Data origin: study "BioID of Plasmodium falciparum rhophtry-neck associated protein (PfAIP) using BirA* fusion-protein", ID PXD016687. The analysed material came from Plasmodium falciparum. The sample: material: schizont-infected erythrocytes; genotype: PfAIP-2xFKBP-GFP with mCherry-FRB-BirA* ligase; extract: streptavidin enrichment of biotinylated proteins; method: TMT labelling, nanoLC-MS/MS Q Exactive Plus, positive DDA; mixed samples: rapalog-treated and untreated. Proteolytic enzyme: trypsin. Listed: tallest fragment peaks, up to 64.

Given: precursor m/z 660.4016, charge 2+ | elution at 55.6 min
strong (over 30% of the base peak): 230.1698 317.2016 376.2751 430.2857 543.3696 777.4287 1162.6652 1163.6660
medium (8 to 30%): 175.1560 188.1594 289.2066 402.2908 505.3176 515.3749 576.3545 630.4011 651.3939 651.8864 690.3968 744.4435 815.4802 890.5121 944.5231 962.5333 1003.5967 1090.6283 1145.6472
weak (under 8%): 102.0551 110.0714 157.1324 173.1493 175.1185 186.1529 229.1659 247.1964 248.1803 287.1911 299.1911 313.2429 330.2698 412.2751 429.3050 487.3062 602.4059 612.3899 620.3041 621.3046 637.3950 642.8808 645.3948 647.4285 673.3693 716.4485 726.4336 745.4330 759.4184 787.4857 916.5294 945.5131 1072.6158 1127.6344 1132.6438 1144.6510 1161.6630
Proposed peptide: [TMT6plex]-SLLSNAEK[TMT6plex]
Posterior probability: 0.99
Also possible: none close
Modified residues: a TMT 6/10/11-plex tag on the N-terminus and a TMT 6/10/11-plex tag on K8; Molecular formula: C52[13C]8H104N12[15N]2O18; Theoretical neutral mass: 1318.7862 Da; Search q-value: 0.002; Taxon: Plasmodium falciparum; Precursor neutral mass: 1318.789 Da; Stretches of unproven order: none
Ion assignments: 376.2751 y1, 505.3176 y2, 576.3545 y3, 690.3968 y4, 777.4287 y5, 890.5121 y6, 1003.5967 y7, 317.2016 b1, 430.2857 b2, 543.3696 b3, 630.4011 b4, 744.4435 b5, 815.4802 b6, 944.5231 b7, 487.3062 y2-H2O, 673.3693 y4-NH3, 759.4184 y5-H2O, 412.2751 b2-H2O, 612.3899 b4-H2O, 726.4336 b5-H2O, 289.2066 a1, 402.2908 a2, 515.3749 a3, 602.4059 a4, 716.4485 a5, 787.4857 a6, 916.5294 a7, 651.3939 p-H2O²⁺, 651.8864 p-NH3²⁺, 102.0551 E immonium, 230.1698 cleaved tag